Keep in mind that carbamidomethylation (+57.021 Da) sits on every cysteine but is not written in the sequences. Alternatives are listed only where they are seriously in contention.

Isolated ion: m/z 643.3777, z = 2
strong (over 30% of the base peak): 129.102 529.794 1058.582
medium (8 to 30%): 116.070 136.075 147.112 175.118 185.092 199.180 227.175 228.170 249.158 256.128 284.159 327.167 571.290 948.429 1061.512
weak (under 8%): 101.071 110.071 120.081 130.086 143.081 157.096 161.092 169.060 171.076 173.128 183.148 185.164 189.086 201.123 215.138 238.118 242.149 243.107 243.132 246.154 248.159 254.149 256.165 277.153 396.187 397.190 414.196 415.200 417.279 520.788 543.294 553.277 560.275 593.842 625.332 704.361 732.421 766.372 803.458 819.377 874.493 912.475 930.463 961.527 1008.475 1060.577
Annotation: 147.112 y1 | 417.279 y4 | 732.421 y7 | 803.458 y8 | 874.493 y9 | 961.527 y10 | 1058.582 y11 | 529.794 y11²⁺ | 593.842 y12²⁺ | 228.170 b2 | 129.102 y1-H2O | 130.086 y1-NH3 | 520.788 y11-H2O²⁺ | 238.118 int PSA-H2O | 256.128 int PSA | 327.167 int PSAA | 414.196 int PSAAS
Top candidate: VKPSAASIDAAKK
Estimated confidence: secure, 99%
Alternative assignments: -
Mods: none
Matched intensity: 47%
Cleavages seen: 8 of 12
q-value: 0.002
Protein: Streptavidin (P22629)
Residues: 157-169
Taxon: Streptomyces avidinii
Observed mass: 1284.741 Da

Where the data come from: The sample was obtained from Homo sapiens. Sample details: strain: SH-SY5Y; material: cells; genotype: TurboID-TDP43 C244A mutant; extract: streptavidin pull-down. Digestion protease: trypsin. Which instrument and fragmentation? Q Exactive and HCD.